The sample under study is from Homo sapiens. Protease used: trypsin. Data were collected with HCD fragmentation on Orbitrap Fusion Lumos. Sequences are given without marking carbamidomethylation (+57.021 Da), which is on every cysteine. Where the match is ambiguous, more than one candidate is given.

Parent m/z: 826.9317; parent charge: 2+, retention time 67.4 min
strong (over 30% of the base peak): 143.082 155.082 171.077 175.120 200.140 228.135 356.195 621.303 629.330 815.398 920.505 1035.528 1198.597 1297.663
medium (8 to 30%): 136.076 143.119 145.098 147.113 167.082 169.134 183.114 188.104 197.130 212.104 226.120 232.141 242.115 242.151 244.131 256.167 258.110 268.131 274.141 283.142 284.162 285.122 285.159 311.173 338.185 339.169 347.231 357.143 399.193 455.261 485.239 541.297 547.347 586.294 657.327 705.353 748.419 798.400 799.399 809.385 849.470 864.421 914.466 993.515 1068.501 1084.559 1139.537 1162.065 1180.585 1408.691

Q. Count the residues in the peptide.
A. It has 15 residues.

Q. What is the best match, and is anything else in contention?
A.
1) NLQVYN[Deamidated]ATSNSLTVK	99%

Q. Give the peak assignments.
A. 356.195 [b3], 200.140 [a2], 1198.597 [y11], 228.135 [b2], 1035.528 [y10], 1297.663 [y12], 920.505 [y9], 136.076 [imm. Y], 849.470 [y8], 748.419 [y7], 339.169 [b3-17], 242.151 [LQ internal], 338.185 [b3-18], 455.261 [b4], 347.231 [y3], 147.113 [y1], 1180.585 [y11-18], 547.347 [y5], 1408.691 [y13-17]

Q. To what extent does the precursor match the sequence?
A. Calculated m/z 826.9281 implies an error of +4.3 ppm.

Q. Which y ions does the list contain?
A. y1, y3, y5, y7, y8, y9, y10, y11 and y12.